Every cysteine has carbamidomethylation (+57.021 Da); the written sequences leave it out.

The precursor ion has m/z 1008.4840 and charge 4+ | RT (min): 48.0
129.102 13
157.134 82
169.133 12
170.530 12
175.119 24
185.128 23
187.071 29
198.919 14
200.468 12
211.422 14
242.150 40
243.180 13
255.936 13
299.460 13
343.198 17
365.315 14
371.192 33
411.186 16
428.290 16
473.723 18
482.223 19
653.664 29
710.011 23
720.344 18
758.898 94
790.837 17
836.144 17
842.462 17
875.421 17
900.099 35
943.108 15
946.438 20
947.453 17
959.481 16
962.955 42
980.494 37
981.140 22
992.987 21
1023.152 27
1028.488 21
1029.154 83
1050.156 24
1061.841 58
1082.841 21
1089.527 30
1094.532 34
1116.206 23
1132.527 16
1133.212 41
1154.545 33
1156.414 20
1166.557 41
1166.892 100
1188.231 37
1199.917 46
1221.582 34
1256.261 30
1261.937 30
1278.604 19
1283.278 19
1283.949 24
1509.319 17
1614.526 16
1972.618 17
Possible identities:
1. AIGEVTDVVEKEM[Oxidation]YTFEDRNGDSLTLRPEGTAGCVR (0.90)
Modifications: oxidation on M13; Monoisotopic mass: 4029.9048 Da; Error: +0.5 ppm; Matched intensity: 31%; Backbone bonds with an ion: 9 of 35; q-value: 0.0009; Taxon: Escherichia coli; Precursor neutral mass: 4029.907 Da; Order not shown by the fragments: A1-I2, V5-V8, V9-D18, R19-D22, S23-R27, P28-E29, G30-V35
Labelled peaks:
mz,ion
157.134,a2
175.119,y1
185.128,b2
242.150,b3
343.198,a4
371.192,b4
473.723,y9(2+)
653.664,y18(3+)
720.344,y7
758.898,y14(2+)
946.438,y9
1029.154,b27(3+)
1082.841,y28(3+)
1166.557,y21-18(2+)

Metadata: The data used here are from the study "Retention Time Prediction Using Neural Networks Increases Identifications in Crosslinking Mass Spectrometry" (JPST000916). The sample was taken from Escherichia coli. E. coli K-12 lysate SEC-fractionated, crosslinked with DSS, pooled, reduced/alkylated, LysC/trypsin digested, SCX and hSAX fractionated; nano-RP C18 50 cm LC, Q Exactive HF (or Fusion Lumos), top10 stepped-HCD, precursors z=3-6. Recorded for this sample: material: Fanconi anaemia monoubiquitin ligase complex; extract: SCX fractionation; fraction: SCX 25 to 28. Enzyme: trypsin.